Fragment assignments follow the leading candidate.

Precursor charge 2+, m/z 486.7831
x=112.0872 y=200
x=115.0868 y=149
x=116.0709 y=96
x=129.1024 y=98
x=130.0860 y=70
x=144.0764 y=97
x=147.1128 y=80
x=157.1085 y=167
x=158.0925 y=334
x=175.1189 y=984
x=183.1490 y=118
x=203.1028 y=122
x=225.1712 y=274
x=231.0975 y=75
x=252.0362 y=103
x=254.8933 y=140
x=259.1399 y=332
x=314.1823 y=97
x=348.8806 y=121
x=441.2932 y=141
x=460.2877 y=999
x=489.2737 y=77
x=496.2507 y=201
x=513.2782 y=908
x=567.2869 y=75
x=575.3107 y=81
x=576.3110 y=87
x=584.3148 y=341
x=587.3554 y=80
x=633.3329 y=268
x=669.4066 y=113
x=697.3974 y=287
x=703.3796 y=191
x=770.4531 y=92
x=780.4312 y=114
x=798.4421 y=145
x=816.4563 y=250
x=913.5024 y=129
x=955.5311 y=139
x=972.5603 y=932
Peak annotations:
460.29 → y4+
175.12 → y1+
972.56 → prec+
513.28 → b4+
584.31 → b5+
158.09 → y1-NH3+
259.14 → y2-NH3+
697.40 → b6+
816.46 → y7+
496.25 → b4-NH3+
112.09 → imm. R-NH3
703.38 → y6+
157.11 → y1-H2O+
798.44 → b7+
780.43 → b7-H2O+
669.41 → a6+
770.45 → a7+
575.31 → y5+
567.29 → b5-NH3+
Peptide: RIQDALTR
Confidence: near certain, 99%
Modifications: none | Elemental formula: C40H73N15O13 | Monoisotopic mass: 971.5512 Da | Mass error: +0.4 ppm | Backbone bonds with an ion: 7 of 7 | Organism: Synechococcus elongatus | Precursor neutral mass: 971.552 Da | Order taken from the database: none

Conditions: Source organism: Synechococcus elongatus PCC 7942 = FACHB-805. Conditions of this sample: strain: PCC 7942; material: cells; genotype: sucrose export strain (CscB-SPS); extract: streptavidin-enriched biotinylated proteins; comparison: ManS-APEX2 bait versus parent strain without fusion. Peptides were generated by digestion with trypsin. Which instrument? Q Exactive. Fragment m/z values are singly charged equivalents where a charge could be assigned, and as recorded otherwise.